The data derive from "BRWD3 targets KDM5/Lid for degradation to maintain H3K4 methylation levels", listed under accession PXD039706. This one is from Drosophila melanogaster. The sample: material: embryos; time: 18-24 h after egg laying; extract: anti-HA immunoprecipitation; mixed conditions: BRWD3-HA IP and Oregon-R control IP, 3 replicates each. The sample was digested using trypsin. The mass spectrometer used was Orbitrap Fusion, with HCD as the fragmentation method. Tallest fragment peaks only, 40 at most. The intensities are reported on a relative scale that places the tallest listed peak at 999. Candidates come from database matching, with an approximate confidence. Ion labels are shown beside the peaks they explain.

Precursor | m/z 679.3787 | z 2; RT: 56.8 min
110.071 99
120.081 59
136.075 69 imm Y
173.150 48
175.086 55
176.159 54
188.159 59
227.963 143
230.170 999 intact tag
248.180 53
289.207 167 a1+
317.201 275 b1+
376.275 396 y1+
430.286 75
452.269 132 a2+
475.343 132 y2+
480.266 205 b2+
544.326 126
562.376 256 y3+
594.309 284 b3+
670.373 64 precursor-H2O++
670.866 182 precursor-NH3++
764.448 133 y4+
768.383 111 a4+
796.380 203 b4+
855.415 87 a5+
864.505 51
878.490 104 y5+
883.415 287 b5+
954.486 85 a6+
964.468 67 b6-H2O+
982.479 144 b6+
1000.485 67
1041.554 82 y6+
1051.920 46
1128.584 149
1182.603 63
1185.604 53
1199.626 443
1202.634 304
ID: [TMT6plex]-SYNW[Oxidation]SVK[TMT6plex] (prob. 90%)
PTMs: a TMT 6/10/11-plex tag on the N-terminus, oxidation on W4 and a TMT 6/10/11-plex tag on K7; Calculated mass: 1356.7443 Da; Precursor error: -1.1 ppm; Protein: Large ribosomal subunit protein eL37A (RpL37-1, Q9VXX8); Position in protein: 46-52; Taxon: Drosophila melanogaster; Measured neutral mass: 1356.743 Da; Stretches of unproven order: none